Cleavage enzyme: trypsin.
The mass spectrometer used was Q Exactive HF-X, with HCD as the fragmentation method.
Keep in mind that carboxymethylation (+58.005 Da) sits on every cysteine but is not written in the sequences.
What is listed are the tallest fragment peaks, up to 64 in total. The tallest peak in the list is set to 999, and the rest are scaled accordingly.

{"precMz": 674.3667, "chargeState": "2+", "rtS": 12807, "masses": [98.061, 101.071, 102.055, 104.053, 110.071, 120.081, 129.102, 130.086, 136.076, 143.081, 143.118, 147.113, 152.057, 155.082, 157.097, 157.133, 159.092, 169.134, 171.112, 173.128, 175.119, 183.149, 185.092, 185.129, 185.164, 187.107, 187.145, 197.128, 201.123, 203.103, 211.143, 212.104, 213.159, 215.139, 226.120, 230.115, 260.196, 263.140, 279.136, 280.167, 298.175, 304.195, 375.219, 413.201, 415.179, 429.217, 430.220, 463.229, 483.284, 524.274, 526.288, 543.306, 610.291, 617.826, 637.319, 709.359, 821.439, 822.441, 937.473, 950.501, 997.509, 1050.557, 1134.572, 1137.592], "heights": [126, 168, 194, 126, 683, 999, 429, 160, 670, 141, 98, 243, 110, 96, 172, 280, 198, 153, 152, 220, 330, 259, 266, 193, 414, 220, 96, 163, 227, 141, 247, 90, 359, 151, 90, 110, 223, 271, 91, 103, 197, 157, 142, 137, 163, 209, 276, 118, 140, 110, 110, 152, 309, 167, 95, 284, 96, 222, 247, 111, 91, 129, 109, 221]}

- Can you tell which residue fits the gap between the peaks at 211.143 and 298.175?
  Measured gap 87.032 versus residue mass 87.032: a match to serine (S).

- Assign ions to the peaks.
  y1: 175.119
y4: 463.229
y5: 610.291
y6: 709.359
y7: 822.441
y8: 937.473
y9: 1050.557
y10: 1137.592
y11^2+: 617.826
b2: 211.143
b3: 298.175
b5: 526.288
b3-H2O: 280.167
a2: 183.149
int. PSLD: 413.201
imm F: 120.081

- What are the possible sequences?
  LPSLDLVFSSNR
Assignment confidence: 99%

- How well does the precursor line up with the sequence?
  That is an error of -0.4 ppm, since the calculated m/z is 674.3670.